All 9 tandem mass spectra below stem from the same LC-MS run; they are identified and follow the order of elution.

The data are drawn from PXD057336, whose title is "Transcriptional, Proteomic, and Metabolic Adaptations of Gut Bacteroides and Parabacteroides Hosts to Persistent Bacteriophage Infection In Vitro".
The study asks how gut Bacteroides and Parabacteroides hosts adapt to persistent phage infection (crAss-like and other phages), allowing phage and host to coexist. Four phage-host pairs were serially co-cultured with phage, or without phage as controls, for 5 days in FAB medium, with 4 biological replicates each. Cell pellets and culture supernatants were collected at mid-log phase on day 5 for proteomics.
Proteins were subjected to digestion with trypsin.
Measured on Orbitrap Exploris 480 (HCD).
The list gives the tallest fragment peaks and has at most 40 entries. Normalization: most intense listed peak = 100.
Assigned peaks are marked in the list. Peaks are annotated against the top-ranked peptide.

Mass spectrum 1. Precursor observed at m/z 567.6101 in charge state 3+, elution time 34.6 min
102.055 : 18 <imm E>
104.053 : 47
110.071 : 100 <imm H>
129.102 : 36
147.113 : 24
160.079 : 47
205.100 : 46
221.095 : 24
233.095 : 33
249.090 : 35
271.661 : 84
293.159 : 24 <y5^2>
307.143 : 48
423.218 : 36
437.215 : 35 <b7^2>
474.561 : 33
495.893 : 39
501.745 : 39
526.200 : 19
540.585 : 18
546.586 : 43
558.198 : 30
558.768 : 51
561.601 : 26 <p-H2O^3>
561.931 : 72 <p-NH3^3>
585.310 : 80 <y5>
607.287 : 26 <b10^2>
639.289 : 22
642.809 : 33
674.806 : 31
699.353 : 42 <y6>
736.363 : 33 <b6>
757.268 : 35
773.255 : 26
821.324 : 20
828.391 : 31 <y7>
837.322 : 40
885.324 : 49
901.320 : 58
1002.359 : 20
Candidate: SVREYTHENPQANR - fairly confident
Intensity explained: 31%
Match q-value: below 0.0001
Order not fixed by the main ion series: S1-T6, Q11-R14

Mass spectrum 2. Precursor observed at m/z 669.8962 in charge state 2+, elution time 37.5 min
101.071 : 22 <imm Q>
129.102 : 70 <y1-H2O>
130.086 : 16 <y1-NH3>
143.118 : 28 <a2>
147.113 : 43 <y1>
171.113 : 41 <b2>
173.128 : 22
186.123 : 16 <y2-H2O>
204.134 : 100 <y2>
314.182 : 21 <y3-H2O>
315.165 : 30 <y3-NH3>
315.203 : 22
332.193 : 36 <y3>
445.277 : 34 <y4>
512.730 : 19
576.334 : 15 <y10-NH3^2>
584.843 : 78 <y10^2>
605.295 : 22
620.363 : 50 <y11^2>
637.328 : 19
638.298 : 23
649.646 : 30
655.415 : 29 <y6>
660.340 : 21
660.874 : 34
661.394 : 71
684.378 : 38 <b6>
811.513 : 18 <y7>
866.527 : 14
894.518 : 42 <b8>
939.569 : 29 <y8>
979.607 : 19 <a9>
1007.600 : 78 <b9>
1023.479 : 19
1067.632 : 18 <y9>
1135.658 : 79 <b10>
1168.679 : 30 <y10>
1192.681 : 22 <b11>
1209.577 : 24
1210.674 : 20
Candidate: VATQQRPILQGK - confident
Intensity explained: 74%
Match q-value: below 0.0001
Protein: Shikimate kinase (aroK, A0A139KTY3)
Order not fixed by the main ion series: P7-I8

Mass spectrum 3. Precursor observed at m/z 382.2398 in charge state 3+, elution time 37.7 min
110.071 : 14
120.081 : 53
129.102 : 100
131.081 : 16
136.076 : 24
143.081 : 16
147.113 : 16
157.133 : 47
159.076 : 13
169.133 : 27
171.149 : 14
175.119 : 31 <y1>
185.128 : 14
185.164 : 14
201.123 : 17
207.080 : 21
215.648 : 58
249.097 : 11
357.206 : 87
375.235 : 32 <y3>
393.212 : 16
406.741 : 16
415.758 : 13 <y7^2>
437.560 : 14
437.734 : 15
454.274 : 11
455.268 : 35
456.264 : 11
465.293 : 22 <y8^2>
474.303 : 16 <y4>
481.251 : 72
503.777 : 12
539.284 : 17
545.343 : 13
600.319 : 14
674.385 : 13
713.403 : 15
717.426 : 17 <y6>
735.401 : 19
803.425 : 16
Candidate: SKVIDKVTVR - fairly confident
Intensity explained: 13%
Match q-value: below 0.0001
Order not fixed by the main ion series: S1-K2, D5-K6, T8-V9

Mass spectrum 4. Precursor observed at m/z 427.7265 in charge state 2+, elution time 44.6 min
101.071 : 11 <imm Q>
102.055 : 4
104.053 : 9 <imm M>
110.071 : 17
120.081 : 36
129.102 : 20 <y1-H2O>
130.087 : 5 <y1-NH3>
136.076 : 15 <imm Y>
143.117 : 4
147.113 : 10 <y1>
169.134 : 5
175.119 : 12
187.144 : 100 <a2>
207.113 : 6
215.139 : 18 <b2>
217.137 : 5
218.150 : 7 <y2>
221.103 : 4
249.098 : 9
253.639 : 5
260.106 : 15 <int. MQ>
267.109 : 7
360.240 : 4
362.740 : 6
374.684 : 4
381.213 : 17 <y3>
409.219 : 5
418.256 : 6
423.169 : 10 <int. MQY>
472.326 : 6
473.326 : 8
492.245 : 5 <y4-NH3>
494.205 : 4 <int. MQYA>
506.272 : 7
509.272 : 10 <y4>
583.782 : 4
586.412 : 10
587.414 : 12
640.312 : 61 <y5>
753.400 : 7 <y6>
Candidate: TLMQYAK - confident
Intensity explained: 64%
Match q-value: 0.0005
Order not fixed by the main ion series: none

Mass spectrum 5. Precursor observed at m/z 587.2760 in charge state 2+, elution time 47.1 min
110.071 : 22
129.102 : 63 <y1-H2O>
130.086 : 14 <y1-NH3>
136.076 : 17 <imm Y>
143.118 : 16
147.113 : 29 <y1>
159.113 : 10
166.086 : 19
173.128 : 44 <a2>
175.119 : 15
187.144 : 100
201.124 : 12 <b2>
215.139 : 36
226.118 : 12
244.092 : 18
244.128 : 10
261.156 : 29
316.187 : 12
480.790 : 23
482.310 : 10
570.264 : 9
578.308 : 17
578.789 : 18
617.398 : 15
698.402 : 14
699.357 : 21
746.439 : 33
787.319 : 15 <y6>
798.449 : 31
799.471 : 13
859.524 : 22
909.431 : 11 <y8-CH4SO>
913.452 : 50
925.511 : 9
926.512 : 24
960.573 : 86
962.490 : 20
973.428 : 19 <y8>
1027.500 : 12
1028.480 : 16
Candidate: SISVYDM(ox)NTK - fairly confident
Intensity explained: 23%
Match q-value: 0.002
Order not fixed by the main ion series: S1-I2, S3-V4, Y5-T9

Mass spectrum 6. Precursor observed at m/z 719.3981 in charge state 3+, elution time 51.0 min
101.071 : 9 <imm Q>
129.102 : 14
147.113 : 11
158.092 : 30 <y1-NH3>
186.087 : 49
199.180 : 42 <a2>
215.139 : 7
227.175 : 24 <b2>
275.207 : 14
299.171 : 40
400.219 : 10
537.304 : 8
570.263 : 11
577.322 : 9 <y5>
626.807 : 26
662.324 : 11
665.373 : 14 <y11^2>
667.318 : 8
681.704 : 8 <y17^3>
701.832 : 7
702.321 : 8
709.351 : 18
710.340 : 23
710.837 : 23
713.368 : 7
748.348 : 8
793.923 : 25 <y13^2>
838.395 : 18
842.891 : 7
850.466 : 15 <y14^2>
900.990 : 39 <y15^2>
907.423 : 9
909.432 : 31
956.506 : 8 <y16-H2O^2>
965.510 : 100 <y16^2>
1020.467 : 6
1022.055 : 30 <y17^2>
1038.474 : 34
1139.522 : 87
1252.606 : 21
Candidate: ILETIQEPREELKPHAPR - fairly confident
Intensity explained: 41%
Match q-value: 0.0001
Protein: Polyribonucleotide nucleotidyltransferase (pnp, A0A6N2RIY3)
Order not fixed by the main ion series: Q6-E7, P8-K13, P14-R18

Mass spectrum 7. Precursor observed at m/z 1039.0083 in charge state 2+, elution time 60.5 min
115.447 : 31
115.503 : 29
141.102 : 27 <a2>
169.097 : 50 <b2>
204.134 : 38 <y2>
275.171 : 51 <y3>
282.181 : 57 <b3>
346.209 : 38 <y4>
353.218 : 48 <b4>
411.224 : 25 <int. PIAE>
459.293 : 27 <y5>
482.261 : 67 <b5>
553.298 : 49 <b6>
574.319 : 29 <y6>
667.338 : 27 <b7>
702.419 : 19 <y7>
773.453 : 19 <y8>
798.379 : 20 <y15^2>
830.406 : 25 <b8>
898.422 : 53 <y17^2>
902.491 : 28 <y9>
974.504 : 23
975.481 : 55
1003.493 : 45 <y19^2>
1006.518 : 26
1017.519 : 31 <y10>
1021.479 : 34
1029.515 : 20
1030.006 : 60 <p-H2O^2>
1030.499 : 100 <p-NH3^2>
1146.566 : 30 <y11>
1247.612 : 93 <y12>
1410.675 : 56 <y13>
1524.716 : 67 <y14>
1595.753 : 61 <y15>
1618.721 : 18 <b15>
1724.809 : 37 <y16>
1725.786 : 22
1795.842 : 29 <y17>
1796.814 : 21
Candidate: APIAEANYTEDEAKDLAAGK - confident
Intensity explained: 84%
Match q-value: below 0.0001
Order not fixed by the main ion series: G19-K20

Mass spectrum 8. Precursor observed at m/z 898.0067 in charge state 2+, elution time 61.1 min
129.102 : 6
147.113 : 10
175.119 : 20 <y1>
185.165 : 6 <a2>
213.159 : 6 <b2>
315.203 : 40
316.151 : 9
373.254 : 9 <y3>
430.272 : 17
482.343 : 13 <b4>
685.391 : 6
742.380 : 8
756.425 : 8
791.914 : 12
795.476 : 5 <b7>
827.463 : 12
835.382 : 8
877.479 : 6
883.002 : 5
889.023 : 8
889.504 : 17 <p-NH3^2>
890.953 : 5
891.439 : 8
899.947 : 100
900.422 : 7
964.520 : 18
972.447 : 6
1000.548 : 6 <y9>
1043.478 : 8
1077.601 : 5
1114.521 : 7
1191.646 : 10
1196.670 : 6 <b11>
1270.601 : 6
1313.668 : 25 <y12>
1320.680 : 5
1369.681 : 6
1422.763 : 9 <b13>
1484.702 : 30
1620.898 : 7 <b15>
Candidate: LVLRPSEISNSPEVVR - fairly confident
Intensity explained: 26%
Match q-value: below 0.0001
Order not fixed by the main ion series: L1-V2, L3-R4, P5-E7, I8-S11, P12-E13

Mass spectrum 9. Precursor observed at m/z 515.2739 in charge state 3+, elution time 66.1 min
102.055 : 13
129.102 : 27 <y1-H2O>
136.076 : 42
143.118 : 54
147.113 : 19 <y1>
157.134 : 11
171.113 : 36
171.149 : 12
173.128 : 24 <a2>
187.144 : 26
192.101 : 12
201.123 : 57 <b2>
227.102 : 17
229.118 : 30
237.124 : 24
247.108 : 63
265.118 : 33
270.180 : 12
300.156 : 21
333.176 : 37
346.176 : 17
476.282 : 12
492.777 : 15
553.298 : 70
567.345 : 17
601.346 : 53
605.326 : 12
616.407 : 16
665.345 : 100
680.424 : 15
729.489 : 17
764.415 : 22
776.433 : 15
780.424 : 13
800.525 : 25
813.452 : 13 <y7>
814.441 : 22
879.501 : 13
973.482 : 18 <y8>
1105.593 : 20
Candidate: VTLGSIC(cam)TSDLHIK - fairly confident
Intensity explained: 15%
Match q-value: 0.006
Order not fixed by the main ion series: V1-T2, L3-I6, T8-I13
Likely also present: DLALLIDKK, charge 2, m/z 514.82; its peaks: 229.118 (b2); 300.156 (b3); 616.407 (y5); 729.489 (y6); 800.525 (y7)